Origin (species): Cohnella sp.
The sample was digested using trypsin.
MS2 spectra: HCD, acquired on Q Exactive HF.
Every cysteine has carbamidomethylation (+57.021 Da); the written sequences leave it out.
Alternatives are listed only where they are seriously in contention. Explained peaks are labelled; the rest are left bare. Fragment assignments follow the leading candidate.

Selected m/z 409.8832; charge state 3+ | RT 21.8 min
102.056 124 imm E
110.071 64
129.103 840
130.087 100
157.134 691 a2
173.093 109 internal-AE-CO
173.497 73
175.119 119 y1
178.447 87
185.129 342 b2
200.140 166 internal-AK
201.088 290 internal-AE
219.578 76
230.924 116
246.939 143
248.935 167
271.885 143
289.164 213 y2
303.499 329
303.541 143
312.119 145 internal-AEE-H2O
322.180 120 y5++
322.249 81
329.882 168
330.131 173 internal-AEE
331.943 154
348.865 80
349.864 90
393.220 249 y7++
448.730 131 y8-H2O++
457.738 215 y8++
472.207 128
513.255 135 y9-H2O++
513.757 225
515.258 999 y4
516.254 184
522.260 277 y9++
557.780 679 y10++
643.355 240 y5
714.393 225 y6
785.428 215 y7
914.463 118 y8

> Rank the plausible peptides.
* LAEEAAKPENR	99%

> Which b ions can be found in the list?
b2.

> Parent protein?
Aminotransferase (DFP98_10318, A0A3D9KIN1, Cohnella phaseoli), residues 72 to 82; the same sequence is also encoded elsewhere (other genes: 1).

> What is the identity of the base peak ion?
The ion observed at m/z 515.258 is y4. It represents the last 4 residues (PENR), charge 1+.